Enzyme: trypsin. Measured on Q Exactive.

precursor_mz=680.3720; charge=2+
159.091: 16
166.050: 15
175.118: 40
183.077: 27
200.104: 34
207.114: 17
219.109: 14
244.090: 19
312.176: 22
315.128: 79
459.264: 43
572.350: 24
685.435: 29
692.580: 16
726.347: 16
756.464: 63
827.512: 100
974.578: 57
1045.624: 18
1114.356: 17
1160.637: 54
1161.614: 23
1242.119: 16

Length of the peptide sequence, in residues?
It contains 13 residues.

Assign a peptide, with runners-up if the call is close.
AQDAFAALLANVR
Certainty: very strong, 99%

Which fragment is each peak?
* 175.12 = y1 +R
* 459.26 = y4 +ANV
* 572.35 = y5 +L
* 685.44 = y6 +L
* 756.46 = y7 +A
* 827.51 = y8 +A
* 974.58 = y9 +F
* 1045.62 = y10 +A
* 1160.64 = y11 +D
* 200.10 = b2 +AQ
* 315.13 = b3 +D
* 183.08 = b2-NH3
* 244.09 = int. QD

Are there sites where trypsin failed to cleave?
None.